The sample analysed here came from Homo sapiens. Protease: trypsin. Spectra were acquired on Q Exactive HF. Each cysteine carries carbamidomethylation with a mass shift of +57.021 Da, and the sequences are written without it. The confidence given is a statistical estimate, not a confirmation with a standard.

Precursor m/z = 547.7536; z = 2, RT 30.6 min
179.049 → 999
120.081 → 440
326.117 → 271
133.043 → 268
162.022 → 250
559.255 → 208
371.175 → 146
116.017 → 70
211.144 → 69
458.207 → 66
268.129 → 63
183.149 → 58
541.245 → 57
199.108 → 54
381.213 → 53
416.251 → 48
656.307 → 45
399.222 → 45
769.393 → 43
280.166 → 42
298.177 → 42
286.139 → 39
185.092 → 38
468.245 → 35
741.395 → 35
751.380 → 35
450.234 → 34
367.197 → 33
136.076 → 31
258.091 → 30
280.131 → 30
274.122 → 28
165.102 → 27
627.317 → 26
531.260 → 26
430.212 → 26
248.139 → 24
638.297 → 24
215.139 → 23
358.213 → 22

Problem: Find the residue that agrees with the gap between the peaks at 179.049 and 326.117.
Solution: Gap 147.068: phenylalanine (F), residue mass 147.068.

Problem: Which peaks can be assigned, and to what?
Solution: y1 (179.05), y2 (326.12), b2 (199.11), b3 (286.14), b4 (399.22), b5 (559.26), b6 (656.31), b7 (769.39), b3-H2O (268.13), b4-H2O (381.21), b5-H2O (541.25), b6-H2O (638.30), b7-H2O (751.38), a5 (531.26), a7 (741.40), int. PL-CO (183.15), int. PS (185.09), int. PL (211.14), int. CP (258.09), int. IC (274.12), int. PSI-H2O (280.17), int. PSI (298.18), int. PLF (358.21), int. ICP (371.18), int. PSIC (458.21), Imm-F (120.08), Imm-C(cam) (133.04)

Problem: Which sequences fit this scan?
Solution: TPSICPLFC 99%

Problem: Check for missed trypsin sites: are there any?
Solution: No.

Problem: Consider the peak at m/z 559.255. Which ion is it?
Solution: m/z 559.255 is assigned as b5, that is, the first 5 residues (TPSIC), charge 1+.

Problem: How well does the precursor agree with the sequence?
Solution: The theoretical value, m/z 547.7541, yields a relative error of -0.9 ppm.

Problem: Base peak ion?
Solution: That peak, m/z 179.049, is y1: the last residue (C), charge 1+.